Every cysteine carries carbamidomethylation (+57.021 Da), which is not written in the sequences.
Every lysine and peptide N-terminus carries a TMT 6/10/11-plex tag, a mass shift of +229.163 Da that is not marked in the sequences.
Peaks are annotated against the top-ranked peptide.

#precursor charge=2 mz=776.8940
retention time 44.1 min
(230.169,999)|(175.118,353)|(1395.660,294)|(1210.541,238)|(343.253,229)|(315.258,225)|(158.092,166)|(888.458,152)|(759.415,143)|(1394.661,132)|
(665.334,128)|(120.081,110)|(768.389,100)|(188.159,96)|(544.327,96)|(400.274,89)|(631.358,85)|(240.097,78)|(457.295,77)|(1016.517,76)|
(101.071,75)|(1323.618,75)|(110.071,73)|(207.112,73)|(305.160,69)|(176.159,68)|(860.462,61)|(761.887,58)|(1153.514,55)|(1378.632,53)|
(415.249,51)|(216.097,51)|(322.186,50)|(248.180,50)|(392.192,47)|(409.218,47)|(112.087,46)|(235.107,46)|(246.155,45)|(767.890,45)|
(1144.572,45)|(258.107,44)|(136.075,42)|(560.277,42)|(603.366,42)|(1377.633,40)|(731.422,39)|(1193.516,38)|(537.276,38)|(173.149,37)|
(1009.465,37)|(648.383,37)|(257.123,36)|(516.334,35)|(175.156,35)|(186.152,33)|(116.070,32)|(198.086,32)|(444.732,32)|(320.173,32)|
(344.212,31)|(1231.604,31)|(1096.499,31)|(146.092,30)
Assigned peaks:
- 175.118: y1
- 322.186: y2
- 409.218: y3
- 537.276: y4
- 665.334: y5
- 1009.465: y8
- 1096.499: y9
- 1153.514: y10
- 1210.541: y11
- 343.253: b1
- 400.274: b2
- 457.295: b3
- 544.327: b4
- 631.358: b5
- 759.415: b6
- 888.458: b7
- 1016.517: b8
- 1144.572: b9
- 1231.604: b10
- 158.092: y1-NH3
- 305.160: y2-NH3
- 392.192: y3-NH3
- 1193.516: y11-NH3
- 315.258: a1
- 516.334: a4
- 603.366: a5
- 731.422: a6
- 860.462: a7
- 767.890: p-H2O++
- 768.389: p-NH3++
- 198.086: int(SQ-H2O)
- 207.112: int(SF-CO)
- 216.097: int(SQ)
- 235.107: int(SF)
- 240.097: int(QE-H2O)
- 257.123: int(QQ)
- 258.107: int(QE)
- 101.071: Q immonium
- 112.087: R-NH3 immonium
- 120.081: F immonium
- 230.169: cleaved tag
Likeliest peptide: LGGSSQEQQSFR (firm, 99%)
Modifications: only the fixed ones; Molecular formula: C62[13C]4H106N19[15N]O23; Monoisotopic mass: 1551.7844 Da; Error: -7.1 ppm; Share of listed intensity explained: 76%; Measured neutral mass: 1551.773 Da; Stretches of unproven order: none

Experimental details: The sample comes from Mus musculus. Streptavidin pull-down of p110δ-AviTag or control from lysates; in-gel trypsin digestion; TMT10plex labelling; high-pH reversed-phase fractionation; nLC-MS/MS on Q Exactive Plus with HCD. Sample conditions: material: CD4+ T cell blasts; extract: streptavidin affinity purification; mixed: p110δ-AviTag vs control pull-down, unstimulated vs TCR-stimulated. For digestion, trypsin was used. Spectra were acquired by HCD fragmentation; the instrument was Q Exactive Plus.